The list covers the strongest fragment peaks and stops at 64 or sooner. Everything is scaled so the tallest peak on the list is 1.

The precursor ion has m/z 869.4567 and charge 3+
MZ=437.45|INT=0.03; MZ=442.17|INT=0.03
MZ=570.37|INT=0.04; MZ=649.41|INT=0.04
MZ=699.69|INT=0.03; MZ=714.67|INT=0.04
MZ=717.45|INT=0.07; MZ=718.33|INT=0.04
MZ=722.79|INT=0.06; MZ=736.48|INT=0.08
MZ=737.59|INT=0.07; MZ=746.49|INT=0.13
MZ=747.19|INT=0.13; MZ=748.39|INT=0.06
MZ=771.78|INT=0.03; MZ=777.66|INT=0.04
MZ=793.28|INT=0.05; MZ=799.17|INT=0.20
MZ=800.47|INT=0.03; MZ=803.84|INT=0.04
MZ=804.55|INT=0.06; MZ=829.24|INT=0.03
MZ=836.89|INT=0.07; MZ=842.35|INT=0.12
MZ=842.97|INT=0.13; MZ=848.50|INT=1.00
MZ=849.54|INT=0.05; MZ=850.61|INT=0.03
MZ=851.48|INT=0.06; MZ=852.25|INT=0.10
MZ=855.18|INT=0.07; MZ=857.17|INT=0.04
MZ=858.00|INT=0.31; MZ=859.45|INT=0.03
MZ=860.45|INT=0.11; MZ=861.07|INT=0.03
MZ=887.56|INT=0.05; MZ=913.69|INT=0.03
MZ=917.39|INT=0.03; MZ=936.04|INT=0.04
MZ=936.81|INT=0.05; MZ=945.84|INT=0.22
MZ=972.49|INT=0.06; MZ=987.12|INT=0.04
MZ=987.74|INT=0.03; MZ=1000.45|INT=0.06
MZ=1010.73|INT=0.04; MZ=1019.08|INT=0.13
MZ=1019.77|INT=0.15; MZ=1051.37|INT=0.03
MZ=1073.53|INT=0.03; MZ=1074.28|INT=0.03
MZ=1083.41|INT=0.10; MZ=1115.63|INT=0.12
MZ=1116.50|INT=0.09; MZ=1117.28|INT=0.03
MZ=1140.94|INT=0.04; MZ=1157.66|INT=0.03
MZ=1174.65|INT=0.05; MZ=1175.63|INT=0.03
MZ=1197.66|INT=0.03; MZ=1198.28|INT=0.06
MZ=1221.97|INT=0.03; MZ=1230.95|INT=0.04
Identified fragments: 649.41 [y6], 736.48 [y7 +S], 972.49 [y9 +VH], 1073.53 [y10 +T], 1174.65 [y11 +T], 746.49 [y14^2 +GLM[+15.9949]], 860.45 [y16^2 +LD], 945.84 [y18^2 +GI], 1019.08 [y19^2 +F], 1083.41 [y20^2 +K], 1197.66 [y22^2 +ND], 799.17 [y22^3], 442.17 [b4], 570.37 [b5 +K], 717.45 [b6 +F], 887.56 [b8 +GI], 1115.63 [b10 +LD], 936.04 [b17^2], 718.33 [b6 iso1], 1116.50 [b10 iso1], 1175.63 [y11 iso1]
Peptide matches:
#1 VLNDKFGILDGLM[+15.9949]TTVHSTTATQK [firm, 99%]
PTMs: oxidation on M13; Elemental formula: C113H188N30O38S; Calculated monoisotopic mass: 2605.3422 Da; Explained intensity: 33%; Cleavages seen: 11 of 23; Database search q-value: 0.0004

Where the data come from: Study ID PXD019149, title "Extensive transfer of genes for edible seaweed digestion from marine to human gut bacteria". The sample was taken from Bacteroides thetaiotaomicron. Recorded for this sample: strain: 3731. Digestion protease: trypsin. Fragmentation was carried out by CID, with LTQ Orbitrap Classic as the instrument. Expect fragment mass errors of up to 0.5 m/z.